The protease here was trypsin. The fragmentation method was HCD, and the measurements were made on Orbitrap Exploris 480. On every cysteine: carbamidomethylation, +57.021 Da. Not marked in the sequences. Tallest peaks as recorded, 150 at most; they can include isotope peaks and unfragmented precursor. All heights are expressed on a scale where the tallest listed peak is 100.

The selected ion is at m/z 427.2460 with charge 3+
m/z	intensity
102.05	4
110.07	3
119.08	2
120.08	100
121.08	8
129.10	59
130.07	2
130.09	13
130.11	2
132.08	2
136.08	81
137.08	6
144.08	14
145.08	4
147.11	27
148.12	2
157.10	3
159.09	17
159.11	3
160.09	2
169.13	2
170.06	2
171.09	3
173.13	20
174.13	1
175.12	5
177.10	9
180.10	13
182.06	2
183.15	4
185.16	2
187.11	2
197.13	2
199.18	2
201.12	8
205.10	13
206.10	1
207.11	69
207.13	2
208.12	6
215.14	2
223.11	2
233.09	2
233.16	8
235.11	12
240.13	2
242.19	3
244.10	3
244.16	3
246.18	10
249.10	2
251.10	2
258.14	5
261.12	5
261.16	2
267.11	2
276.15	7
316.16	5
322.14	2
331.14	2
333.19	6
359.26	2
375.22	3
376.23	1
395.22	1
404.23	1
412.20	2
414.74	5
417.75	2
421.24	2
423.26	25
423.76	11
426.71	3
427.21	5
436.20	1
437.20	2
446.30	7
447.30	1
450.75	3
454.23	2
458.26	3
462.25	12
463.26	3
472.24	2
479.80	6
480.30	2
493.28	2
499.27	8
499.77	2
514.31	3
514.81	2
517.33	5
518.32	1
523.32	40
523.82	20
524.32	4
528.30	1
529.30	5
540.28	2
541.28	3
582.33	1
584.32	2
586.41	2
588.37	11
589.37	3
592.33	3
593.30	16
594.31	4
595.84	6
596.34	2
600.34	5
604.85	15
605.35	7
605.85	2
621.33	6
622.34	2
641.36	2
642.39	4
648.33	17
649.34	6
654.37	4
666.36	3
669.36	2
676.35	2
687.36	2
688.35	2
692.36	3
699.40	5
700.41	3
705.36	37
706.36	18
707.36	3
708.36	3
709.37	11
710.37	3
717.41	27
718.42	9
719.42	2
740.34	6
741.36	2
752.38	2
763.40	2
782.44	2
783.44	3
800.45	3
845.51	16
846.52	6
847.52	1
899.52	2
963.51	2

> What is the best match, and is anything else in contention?
AYSLKEAASLVK (0.99)

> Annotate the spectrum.
102.05 [imm E] | 129.10 [y1-H2O] | 130.09 [y1-NH3] | 130.11 [y1-H2O M+1] | 136.08 [imm Y] | 137.08 [imm Y M+1] | 147.11 [y1] | 148.12 [y1 M+1] | 173.13 [internal SL-CO] | 174.13 [internal SL-CO M+1] | 201.12 [internal SL] | 207.11 [a2] | 208.12 [a2 M+1] | 215.14 [y4-NH3 2+] | 223.11 [internal YS-CO] | 233.09 [internal YS-H2O] | 235.11 [b2] | 240.13 [internal KE-H2O] | 242.19 [internal LK] | 246.18 [y2] | 251.10 [internal YS] | 258.14 [internal KE] | 322.14 [b3] | 359.26 [y3] | 414.74 [y8-NH3 2+] | 421.24 [p-H2O 3+] | 423.26 [y8 2+] | 423.76 [y8 2+ M+1] | 446.30 [y4] | 447.30 [y4 M+1] | 458.26 [internal SLKE] | 479.80 [y9 2+] | 480.30 [y9 2+ M+1] | 514.31 [y10-H2O 2+] | 514.81 [y10-H2O 2+ M+1] | 517.33 [y5] | 523.32 [y10 2+] | 523.82 [y10 2+ M+1] | 524.32 [y10 2+ M+2] | 588.37 [y6] | 589.37 [y6 M+1] | 595.84 [y11-H2O 2+] | 596.34 [y11-H2O 2+ M+1] | 604.85 [y11 2+] | 605.35 [y11 2+ M+1] | 605.85 [y11 2+ M+2] | 692.36 [b6] | 699.40 [y7-H2O] | 700.41 [y7-H2O M+1] | 717.41 [y7] | 718.42 [y7 M+1] | 719.42 [y7 M+2] | 763.40 [b7] | 845.51 [y8] | 846.52 [y8 M+1] | 847.52 [y8 M+2]
Likely also present: FGWSVEK/2 at m/z 426.71, with 205.10 [b2] | 276.15 [y2] | 375.22 [y3] | 462.25 [y4] | 648.33 [y5] | 705.36 [y6]